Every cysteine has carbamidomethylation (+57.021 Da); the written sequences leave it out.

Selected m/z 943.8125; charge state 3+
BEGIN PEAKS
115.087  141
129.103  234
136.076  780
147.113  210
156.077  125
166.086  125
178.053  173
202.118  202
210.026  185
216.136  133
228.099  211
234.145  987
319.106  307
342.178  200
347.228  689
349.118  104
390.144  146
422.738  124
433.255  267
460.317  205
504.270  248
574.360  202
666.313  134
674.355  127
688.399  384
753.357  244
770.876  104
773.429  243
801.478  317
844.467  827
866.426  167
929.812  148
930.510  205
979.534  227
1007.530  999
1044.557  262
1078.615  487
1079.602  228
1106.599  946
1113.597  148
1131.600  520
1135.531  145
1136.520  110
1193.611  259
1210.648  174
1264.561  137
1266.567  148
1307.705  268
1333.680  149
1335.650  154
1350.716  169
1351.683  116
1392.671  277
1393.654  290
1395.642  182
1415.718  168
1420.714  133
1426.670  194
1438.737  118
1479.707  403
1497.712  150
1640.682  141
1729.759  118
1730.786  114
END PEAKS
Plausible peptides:
#1 LYRPGSVAYVSRSGGM(+15.99)SNELNNIISK picked at isotope +1 (prob. 60%)
#2 LYRPGSVAYVSRSGGM(+15.99)SN(+0.98)ELNNIISK (prob. 25%)
Deamidation and a 13C precursor both add about 1 Da.
What each peak is under the best match:
  147.113 y1
  234.145 y2
  347.228 y3
  460.317 y4
  574.360 y5
  688.399 y6
  801.478 y7
  930.510 y8
  1044.557 y9
  1131.600 y10
  1335.650 y12
  1392.671 y13
  1479.707 y14
  433.255 b3
  674.355 b6
  773.429 b7
  844.467 b8
  422.738 b8++
  1007.530 b9
  504.270 b9++
  1106.599 b10
  1193.611 b11
  129.103 y1-H2O
  216.136 y2-H2O
  1113.597 y10-H2O
  1415.718 y14-CH4SO
  979.534 a9
  342.178 internal-LNN
  349.118 internal-M(+15.99)SN
  136.076 immonium Y

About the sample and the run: enzyme=trypsin. The instrument in this experiment was Q Exactive; ions were fragmented by HCD.